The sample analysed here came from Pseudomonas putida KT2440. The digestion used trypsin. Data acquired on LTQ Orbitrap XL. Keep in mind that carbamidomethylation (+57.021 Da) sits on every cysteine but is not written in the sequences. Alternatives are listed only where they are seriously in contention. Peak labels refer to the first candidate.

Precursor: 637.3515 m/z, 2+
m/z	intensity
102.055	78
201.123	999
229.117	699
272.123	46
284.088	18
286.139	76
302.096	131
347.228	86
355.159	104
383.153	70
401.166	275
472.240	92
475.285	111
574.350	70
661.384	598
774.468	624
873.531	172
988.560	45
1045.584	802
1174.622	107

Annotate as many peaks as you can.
{"347.23": "y3 +SLK", "475.29": "y4 +Q", "574.35": "y5 +V", "661.38": "y6 +S", "774.47": "y7 +I", "873.53": "y8 +V", "988.56": "y9 +D", "1045.58": "y10 +G", "1174.62": "y11 +E", "229.12": "b2 +VE", "286.14": "b3 +G", "401.17": "b4 +D", "383.15": "b4-H2O", "201.12": "a2", "272.12": "GDV internal", "284.09": "EGD-H2O internal", "302.10": "EGD internal", "102.06": "immonium E"}

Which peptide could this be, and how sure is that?
VEGDVISVQSLK
Posterior probability: 0.98

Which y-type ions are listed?
y3, y4, y5, y6, y7, y8, y9, y10 and y11.

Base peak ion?
Identity of m/z 201.123: a2 - the first 2 residues (VE), charge 1+, minus CO.

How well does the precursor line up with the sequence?
Calc. m/z 637.3535, error -3.2 ppm.